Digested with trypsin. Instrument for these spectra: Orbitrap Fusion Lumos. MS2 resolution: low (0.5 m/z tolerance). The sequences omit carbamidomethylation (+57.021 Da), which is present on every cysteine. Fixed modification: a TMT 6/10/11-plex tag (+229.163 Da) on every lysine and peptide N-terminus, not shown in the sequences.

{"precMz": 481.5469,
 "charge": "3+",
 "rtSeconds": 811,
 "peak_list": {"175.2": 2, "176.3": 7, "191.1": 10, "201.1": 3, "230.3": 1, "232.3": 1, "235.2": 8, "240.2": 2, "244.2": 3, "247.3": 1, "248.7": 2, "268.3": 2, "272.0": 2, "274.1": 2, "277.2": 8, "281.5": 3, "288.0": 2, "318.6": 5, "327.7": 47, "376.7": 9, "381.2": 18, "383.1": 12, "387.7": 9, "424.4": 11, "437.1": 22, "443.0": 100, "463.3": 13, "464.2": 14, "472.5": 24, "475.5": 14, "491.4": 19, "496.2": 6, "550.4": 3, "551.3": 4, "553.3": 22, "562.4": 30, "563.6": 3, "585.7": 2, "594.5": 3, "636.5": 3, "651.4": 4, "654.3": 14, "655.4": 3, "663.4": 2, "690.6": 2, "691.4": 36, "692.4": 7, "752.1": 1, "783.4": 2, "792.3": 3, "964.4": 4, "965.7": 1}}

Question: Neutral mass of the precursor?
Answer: Multiplying (m/z − 1.00728) by 3 gives a neutral mass of 1441.619 Da.

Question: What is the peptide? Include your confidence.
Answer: GGFAETGDHS(ph)R
Probability correct: 0.99
Other possibilities: none

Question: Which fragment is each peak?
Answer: y5 = 651.4, y6 2+ = 376.7, y9 2+ = 550.4, b3 = 491.4, b4 = 562.4, b5 = 691.4, b8 = 964.4, b9 2+ = 551.3, y2-H3PO4 = 244.2, y3-H3PO4 = 381.2, y3-H3PO4 2+ = 191.1, y4-H3PO4 = 496.2, y5-H3PO4 = 553.3, y5-H3PO4 2+ = 277.2, y6-H3PO4 = 654.3, y6-H3PO4 2+ = 327.7, y7-H3PO4 = 783.4, b6-H2O 2+ = 387.7, b10-H3PO4 2+ = 585.7, a3 = 463.3, b4 iso1 = 563.6, y6-H3PO4 iso1 = 655.4, b5 iso1 = 692.4